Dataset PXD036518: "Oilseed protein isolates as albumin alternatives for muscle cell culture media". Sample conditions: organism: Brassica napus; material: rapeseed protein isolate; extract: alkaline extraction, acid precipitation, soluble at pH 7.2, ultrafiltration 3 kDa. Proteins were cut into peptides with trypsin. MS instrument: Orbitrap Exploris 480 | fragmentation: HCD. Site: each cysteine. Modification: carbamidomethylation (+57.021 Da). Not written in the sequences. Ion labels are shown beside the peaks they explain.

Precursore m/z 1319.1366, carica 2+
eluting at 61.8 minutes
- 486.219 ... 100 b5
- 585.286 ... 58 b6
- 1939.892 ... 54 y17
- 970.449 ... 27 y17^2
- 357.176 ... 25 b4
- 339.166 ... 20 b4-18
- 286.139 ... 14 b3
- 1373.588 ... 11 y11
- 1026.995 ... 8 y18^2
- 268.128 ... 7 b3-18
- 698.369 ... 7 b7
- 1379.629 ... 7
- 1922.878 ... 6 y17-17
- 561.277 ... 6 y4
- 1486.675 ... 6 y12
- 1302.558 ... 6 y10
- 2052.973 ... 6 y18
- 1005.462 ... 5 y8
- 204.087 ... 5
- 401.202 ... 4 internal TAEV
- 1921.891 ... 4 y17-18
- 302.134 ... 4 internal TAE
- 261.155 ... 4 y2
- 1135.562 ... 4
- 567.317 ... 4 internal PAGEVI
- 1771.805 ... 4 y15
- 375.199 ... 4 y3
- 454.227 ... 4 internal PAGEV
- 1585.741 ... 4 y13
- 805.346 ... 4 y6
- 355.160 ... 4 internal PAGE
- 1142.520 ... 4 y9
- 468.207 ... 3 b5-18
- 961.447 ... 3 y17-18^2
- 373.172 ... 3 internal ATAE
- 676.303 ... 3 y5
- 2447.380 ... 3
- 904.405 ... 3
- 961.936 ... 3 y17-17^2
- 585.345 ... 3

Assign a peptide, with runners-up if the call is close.
(+42.01)-AATAEVIPAGEVIACHTVEDWNNK
Match confidence: 0.99
Not ruled out: none

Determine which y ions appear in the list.
y2, y3, y4, y5, y6, y8, y9, y10, y11, y12, y13, y15, y17 and y18.

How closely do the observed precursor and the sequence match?
The theoretical value, m/z 1319.1343, yields a relative error of +1.7 ppm.